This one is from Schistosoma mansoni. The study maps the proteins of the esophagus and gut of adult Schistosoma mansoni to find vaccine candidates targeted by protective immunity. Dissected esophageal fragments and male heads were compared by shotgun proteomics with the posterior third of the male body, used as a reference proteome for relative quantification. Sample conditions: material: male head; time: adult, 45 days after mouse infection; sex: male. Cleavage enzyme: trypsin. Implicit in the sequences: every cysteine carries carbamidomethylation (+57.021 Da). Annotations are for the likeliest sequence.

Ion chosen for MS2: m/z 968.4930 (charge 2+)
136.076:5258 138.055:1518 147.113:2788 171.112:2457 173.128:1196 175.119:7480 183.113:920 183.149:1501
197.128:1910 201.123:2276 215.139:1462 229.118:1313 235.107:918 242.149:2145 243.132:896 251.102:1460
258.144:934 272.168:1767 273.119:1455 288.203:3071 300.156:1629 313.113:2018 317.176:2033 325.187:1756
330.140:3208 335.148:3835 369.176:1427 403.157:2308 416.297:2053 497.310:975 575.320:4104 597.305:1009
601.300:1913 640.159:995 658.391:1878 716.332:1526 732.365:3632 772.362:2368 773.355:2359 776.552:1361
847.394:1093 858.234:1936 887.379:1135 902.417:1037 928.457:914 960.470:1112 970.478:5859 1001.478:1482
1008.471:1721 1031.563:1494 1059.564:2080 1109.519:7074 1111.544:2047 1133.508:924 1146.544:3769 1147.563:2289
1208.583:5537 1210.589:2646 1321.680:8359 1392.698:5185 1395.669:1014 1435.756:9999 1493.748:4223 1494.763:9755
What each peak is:
- 175.119: y1
- 242.149: int. AGI
- 273.119: b3
- 313.113: b4-NH3
- 330.140: b4
- 416.297: y3
- 597.305: b7-H2O
- 1008.471: y8
- 1109.519: y9
- 1208.583: y10
- 1321.680: y11
- 1392.698: y12
- 1493.748: y13
Possible identities:
#1 SNAGITAIVTCTESDLKR | very strong
Error: -0.9 ppm | Explained intensity: 31% | Backbone bonds with an ion: 10 of 17